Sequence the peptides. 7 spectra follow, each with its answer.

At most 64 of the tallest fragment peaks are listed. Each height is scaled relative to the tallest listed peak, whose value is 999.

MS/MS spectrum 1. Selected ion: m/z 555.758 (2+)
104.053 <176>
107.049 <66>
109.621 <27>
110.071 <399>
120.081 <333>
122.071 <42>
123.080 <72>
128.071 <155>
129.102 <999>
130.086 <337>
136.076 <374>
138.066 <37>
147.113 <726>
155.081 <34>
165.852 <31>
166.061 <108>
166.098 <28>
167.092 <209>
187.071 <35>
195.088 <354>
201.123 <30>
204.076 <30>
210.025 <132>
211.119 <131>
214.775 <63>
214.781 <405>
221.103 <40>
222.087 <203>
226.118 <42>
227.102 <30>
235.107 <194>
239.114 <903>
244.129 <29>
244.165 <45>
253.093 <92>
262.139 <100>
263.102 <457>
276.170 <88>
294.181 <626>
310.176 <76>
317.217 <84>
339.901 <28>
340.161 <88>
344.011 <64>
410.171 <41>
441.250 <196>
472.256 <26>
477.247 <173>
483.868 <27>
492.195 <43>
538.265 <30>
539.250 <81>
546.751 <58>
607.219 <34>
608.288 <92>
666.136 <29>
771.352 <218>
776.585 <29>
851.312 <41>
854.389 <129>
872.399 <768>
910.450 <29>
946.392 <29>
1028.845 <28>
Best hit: THTYMC[Carbamidomethyl]GLK
Chance of being right: 0.99
Modifications: carbamidomethylation on C6
Theoretical neutral mass: 1109.4998 Da
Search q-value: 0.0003
Measured neutral mass: 1109.501 Da
Order taken from the database: T1-H2
Interpreted peaks: imm. M 104.05, imm. H 110.07, y1-H2O 129.10, y1-NH3 130.09, imm. Y 136.08, y1 147.11, a2 211.12, b2-H2O 221.10, b2 239.11, y3 317.22, b3 340.16, y4 477.25, precursor-H2O^2 546.75, y5 608.29, y6 771.35, b7 851.31, y7-H2O 854.39, y7 872.40, b8-H2O 946.39

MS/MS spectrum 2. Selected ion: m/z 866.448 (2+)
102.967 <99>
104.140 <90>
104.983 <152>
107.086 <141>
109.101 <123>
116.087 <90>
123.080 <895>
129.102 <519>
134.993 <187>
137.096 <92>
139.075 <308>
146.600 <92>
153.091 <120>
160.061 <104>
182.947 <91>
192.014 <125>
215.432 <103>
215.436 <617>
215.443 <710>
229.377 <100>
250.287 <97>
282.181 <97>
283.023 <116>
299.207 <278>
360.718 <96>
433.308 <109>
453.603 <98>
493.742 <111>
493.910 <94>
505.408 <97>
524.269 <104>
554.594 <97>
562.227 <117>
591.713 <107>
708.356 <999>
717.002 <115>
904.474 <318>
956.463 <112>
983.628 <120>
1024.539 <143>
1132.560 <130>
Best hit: AKVSVDNNPVPTSFEK
Chance of being right: 0.90
Modifications: none
Theoretical neutral mass: 1730.8839 Da
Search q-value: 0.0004
Measured neutral mass: 1730.881 Da
Order taken from the database: A1-V3, S4-D6, P9-V10, P11-K16
Interpreted peaks: y1-H2O 129.10, b3-NH3 282.18, b3 299.21, y6 708.36, y8 904.47, b10 1024.54, y10 1132.56

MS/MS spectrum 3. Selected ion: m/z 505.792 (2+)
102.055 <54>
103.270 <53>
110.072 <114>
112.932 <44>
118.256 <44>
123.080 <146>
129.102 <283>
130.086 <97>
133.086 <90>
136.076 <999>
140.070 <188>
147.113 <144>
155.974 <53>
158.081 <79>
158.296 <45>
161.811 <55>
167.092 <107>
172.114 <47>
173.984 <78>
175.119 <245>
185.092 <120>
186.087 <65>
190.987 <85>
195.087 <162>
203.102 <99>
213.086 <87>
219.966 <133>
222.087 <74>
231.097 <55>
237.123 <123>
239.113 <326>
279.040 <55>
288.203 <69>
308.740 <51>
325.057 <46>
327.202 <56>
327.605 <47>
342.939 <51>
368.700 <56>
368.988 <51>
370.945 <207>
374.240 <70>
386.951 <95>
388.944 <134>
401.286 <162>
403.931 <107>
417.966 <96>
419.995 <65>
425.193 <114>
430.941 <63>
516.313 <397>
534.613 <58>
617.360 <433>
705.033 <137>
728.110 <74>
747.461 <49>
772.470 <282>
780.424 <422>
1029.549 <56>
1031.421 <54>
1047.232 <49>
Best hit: THWVINLK
Chance of being right: 0.90
Modifications: none
Theoretical neutral mass: 1009.5709 Da
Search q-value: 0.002
Measured neutral mass: 1009.569 Da
Order taken from the database: T1-H2, V4-I5, N6-L7
Interpreted peaks: imm. H 110.07, y1-H2O 129.10, y1-NH3 130.09, y1 147.11, b2 239.11, y3 374.24, b3 425.19, y6 772.47

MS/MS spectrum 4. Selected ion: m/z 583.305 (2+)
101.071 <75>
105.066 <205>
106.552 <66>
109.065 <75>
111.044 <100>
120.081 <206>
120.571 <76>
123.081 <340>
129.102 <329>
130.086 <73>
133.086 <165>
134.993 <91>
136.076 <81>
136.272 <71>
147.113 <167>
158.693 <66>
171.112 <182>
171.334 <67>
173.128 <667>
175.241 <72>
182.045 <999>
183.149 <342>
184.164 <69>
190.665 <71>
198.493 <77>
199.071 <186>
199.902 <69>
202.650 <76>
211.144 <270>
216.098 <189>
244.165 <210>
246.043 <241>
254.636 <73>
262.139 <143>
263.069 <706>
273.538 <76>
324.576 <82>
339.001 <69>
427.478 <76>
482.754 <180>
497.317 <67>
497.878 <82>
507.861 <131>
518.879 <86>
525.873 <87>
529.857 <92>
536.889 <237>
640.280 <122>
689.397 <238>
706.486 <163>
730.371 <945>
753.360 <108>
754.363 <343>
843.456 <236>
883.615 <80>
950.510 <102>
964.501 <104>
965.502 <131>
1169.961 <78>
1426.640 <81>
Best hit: SQNFFANLPK
Chance of being right: 0.90
Modifications: none
Theoretical neutral mass: 1164.5928 Da
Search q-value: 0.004
Measured neutral mass: 1164.595 Da
Order taken from the database: S1-Q2, N3-F4, F5-L8
Interpreted peaks: imm. Q 101.07, imm. F 120.08, y1-H2O 129.10, y1-NH3 130.09, y1 147.11, b2-NH3 199.07, b2 216.10, y2 244.17, y6 689.40, y8 950.51

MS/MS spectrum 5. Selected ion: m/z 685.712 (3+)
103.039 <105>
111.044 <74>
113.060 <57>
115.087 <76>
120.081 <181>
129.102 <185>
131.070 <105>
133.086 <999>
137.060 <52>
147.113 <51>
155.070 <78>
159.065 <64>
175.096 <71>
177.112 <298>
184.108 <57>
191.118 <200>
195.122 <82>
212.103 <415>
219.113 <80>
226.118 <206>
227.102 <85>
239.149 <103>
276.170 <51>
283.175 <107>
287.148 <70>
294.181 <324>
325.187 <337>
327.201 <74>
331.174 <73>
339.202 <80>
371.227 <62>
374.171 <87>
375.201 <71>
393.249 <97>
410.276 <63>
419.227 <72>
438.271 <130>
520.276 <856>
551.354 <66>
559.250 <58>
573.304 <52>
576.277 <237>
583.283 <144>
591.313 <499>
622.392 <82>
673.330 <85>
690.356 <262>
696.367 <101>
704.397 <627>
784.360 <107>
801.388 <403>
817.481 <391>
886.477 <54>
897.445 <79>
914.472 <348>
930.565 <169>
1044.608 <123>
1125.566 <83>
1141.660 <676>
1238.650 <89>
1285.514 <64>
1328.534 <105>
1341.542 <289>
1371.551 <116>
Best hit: AFKDNPQLPNLLLAPEFK
Chance of being right: 0.99
Modifications: none
Theoretical neutral mass: 2054.1201 Da
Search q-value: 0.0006
Measured neutral mass: 2054.114 Da
Order taken from the database: A1-F2, K3-N5, P15-E16
Interpreted peaks: imm. F 120.08, y1-H2O 129.10, y1 147.11, internal NP-CO 184.11, a2 191.12, internal NP 212.10, b2 219.11, internal PQ 226.12, internal PE 227.10, y2-H2O 276.17, y2 294.18, internal LPN 325.19, internal PQL 339.20, internal PEF 374.17, internal LPNL 438.27, y4 520.28, internal PNLLL 551.35, b5-NH3 559.25, y5-H2O 573.30, b5 576.28, y5 591.31, internal PNLLLA 622.39, b6 673.33, y6 704.40, b7-NH3 784.36, b7 801.39, y7 817.48, a8 886.48, b8-NH3 897.45, b8 914.47, y8 930.57, y9 1044.61, b10 1125.57, y10 1141.66, b11 1238.65

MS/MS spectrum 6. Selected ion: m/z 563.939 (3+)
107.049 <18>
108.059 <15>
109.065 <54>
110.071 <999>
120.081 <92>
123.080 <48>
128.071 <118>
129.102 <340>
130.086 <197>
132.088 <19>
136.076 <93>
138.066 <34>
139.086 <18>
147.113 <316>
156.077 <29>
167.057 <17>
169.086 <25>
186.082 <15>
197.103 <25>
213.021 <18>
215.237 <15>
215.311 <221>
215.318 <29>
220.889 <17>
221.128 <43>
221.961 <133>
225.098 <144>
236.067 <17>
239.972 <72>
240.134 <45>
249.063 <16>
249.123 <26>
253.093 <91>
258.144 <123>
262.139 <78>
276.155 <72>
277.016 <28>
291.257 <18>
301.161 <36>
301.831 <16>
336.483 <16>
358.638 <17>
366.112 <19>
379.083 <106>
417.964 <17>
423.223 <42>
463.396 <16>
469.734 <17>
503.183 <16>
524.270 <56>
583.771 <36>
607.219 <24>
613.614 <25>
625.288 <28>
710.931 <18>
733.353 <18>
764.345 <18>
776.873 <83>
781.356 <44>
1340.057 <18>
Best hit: HSGRPGGMKEETFEK
Chance of being right: 0.90
Modifications: none
Theoretical neutral mass: 1688.7941 Da
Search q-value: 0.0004
Measured neutral mass: 1688.795 Da
Order taken from the database: G3-E11
Interpreted peaks: imm. H 110.07, imm. F 120.08, y1-H2O 129.10, y1-NH3 130.09, y1 147.11, a2 197.10, internal TF-CO 221.13, b2 225.10, internal TF 249.12, y2-H2O 258.14, y2 276.16, internal SGR 301.16, y3 423.22, y4 524.27, b11^2 583.77, b12-H2O^2 625.29, y13^2 733.35, y6-H2O 764.35, y14^2 776.87

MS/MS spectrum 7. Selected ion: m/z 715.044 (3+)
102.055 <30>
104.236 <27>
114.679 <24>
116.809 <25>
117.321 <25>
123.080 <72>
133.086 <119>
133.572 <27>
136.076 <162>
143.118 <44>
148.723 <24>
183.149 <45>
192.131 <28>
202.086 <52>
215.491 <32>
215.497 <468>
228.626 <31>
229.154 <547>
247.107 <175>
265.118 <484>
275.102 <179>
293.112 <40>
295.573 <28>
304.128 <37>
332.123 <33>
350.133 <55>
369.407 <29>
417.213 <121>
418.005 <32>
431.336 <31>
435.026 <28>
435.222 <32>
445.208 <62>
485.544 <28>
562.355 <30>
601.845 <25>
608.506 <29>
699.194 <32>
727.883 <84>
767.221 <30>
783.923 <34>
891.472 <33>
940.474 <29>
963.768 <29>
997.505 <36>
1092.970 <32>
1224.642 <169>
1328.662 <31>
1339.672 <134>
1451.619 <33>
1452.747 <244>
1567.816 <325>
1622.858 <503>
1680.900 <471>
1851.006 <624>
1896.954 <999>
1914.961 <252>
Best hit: EYGLIDQVINRRPSASDPI
Chance of being right: 0.90
Modifications: none
Theoretical neutral mass: 2142.1069 Da
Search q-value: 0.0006
Measured neutral mass: 2142.110 Da
Order taken from the database: E1-Y2, D6-D17, P18-I19
Interpreted peaks: a1 102.06, imm. Y 136.08, y2 229.15, a2 265.12, b2-H2O 275.10, b2 293.11, b3-H2O 332.12, b3 350.13, b4-H2O 445.21, b16-H2O^2 891.47, b18-H2O^2 997.51, y14 1567.82, y15 1680.90, y17 1851.01, b17-H2O 1896.95, b17 1914.96

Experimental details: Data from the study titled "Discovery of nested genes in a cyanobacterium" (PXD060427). Taxonomy: Synechocystis sp. PCC 6803. The study combined ribosome profiling and deep proteomics to identify nested genes in the cyanobacterium Synechocystis sp. PCC 6803. FLAG-tagged proteins, including nested-gene products and their host-gene products, with sfGFP-FLAG as control, were expressed from a rhamnose-inducible plasmid and subjected to anti-FLAG co-immunoprecipitation in triplicate. High-density culture, rhamnose induction 24 h, bead lysis, DDM solubilisation, anti-FLAG M2 co-IP, FLAG peptide elution; Lys-C/trypsin digestion, StageTip cleanup; EASY-nLC 1200 C18 36 min gradient, Q Exactive HF DDA top7 HCD. Protease for the digest: trypsin. Tandem mass spectra were obtained on Q Exactive HF. The peak lists were processed by MaxQuant, which moves fragments of known charge to their 1+ m/z.